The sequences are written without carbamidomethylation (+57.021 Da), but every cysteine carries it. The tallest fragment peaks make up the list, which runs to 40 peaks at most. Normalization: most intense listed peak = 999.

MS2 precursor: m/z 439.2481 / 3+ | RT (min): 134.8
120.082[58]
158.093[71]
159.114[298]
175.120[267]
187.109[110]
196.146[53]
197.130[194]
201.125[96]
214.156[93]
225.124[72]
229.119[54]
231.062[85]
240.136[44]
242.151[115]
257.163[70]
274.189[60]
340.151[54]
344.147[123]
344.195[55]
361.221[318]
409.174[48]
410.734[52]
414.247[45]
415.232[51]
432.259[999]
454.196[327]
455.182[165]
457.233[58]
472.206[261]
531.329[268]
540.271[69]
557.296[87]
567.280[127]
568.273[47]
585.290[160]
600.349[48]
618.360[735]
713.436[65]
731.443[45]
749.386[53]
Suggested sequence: QIDDILSVASVR
How sure: 0.99
Alternatives: -
Mods: none; Formula: C56H98N16O20; Monoisotopic mass: 1314.7143 Da; Precursor mass error: +6.2 ppm; Intensity explained: 90%; Source protein: Aldo-keto reductase family 1 member A1 (AKR1A1, P14550); Position in protein: 168-179; Taxon: Homo sapiens; Observed mass: 1314.722 Da
Peaks accounted for: 158.093: y1-NH3, 159.114: internal SV-CO, 175.120: y1, 187.109: internal SV, 201.125: internal LS, 214.156: a2, 225.124: b2-NH3, 229.119: internal ID, 231.062: internal DD, 242.151: b2, 257.163: y2-NH3, 274.189: y2, 340.151: b3-NH3, 344.147: internal IDD, 344.195: y3-NH3, 361.221: y3, 414.247: y4-H2O, 415.232: y4-NH3, 432.259: y4, 454.196: b4-H2O, 455.182: b4-NH3, 457.233: internal IDDI, 472.206: b4, 531.329: y5, 557.296: a5, 567.280: b5-H2O, 585.290: b5, 600.349: y6-H2O, 618.360: y6, 713.436: y7-H2O, 731.443: y7

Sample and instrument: Species of origin: Homo sapiens. Conditions of this sample: method: Q Exactive, LC-MS/MS. Digestion enzyme: trypsin. Acquired with HCD fragmentation.